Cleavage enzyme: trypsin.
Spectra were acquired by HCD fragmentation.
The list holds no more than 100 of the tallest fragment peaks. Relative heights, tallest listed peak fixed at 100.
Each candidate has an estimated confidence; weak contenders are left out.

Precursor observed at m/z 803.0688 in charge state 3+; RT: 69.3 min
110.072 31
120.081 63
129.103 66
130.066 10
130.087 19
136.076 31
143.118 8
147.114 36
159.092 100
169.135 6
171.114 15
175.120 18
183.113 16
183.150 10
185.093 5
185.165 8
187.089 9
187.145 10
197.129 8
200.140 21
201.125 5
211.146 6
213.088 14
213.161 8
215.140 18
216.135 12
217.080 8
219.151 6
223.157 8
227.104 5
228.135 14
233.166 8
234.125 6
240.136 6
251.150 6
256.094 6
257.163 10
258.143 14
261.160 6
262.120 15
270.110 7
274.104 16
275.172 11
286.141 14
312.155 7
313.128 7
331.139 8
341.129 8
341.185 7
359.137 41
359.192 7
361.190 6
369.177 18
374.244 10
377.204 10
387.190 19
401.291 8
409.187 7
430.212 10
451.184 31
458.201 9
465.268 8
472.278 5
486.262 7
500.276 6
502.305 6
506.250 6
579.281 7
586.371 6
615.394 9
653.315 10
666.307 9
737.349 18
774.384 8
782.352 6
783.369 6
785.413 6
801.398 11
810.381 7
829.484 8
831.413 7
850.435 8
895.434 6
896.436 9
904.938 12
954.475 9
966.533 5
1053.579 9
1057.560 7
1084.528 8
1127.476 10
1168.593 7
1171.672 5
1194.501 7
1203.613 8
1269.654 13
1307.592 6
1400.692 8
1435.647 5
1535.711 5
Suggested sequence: IGDTLVFNFMTDSHDVLQVQK [99%]
Modified residues: none; Error: -1.8 ppm; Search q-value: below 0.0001; Order taken from the database: I1-G2, D15-V16
Peak identities: 110.07 is H immonium; 120.08 is F immonium; 129.10 is y1-18; 130.09 is y1-17; 143.12 is a2; 147.11 is y1; 171.11 is b2; 256.09 is internal-GDT-18; 257.16 is y2-18; 258.14 is a3; 274.10 is internal-GDT; 275.17 is y2; 286.14 is b3; 359.19 is a4; 361.19 is internal-VFN; 369.18 is b4-18; 374.24 is y3; 387.19 is b4; 409.19 is internal-FNF; 472.28 is a5; 500.28 is b5; 502.31 is y4; 615.39 is y5; 774.38 is y13^2; 829.48 is y7; 831.41 is y14^2; 896.44 is y15-17^2; 904.94 is y15^2; 954.48 is y16^2; 966.53 is y8; 1053.58 is y9; 1168.59 is y10; 1269.65 is y11; 1400.69 is y12